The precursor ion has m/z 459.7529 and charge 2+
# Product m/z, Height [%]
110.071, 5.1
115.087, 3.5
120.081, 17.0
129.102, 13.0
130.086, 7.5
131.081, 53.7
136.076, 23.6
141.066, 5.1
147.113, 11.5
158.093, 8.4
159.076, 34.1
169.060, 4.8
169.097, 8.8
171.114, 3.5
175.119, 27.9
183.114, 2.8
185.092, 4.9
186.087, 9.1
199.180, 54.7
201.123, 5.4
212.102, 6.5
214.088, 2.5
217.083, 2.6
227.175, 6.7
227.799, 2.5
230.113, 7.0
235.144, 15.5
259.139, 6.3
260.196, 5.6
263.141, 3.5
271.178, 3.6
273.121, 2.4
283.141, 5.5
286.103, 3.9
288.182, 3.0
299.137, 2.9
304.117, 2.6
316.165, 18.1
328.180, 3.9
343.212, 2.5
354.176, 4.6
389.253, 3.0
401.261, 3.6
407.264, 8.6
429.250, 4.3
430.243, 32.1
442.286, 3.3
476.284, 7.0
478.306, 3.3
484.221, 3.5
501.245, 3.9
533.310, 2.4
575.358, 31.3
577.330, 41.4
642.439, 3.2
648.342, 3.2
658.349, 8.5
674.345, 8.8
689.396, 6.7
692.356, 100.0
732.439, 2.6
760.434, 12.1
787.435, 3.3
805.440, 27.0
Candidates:
#1 SAANPAFLK (0.90)
Calculated monoisotopic mass: 917.4971 Da
Error: -6.3 ppm
Matched intensity: 35%
Species: Mus musculus
Precursor neutral mass: 917.491 Da
Ion assignments: immonium F 120.081, y1-H2O 129.102, y1-NH3 130.086, a2 131.081, b2-H2O 141.066, y1 147.113, b2 159.076, b3-H2O 212.102, b3 230.113, y2 260.196, int(ANP) 283.141, y5²⁺ 288.182, int(PAF) 316.165, int(AANP) 354.176, y3 407.264, int(PAFL) 429.250, y4 478.306, y5 575.358, y6 689.396, y7 760.434
Probably co-isolated: IIDTSLTR [z=2] - y1 175.119, b2 227.175, y3 389.253, y4 476.284, y5 577.330, y6 692.356, y7 805.440

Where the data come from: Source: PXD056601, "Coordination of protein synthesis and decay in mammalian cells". The sample was taken from Mus musculus. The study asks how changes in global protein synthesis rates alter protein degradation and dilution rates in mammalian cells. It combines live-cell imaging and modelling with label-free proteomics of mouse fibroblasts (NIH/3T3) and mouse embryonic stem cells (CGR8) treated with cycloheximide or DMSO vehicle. Proteolysis was carried out with trypsin. Instrument: Orbitrap Exploris 480 (fragmentation by HCD).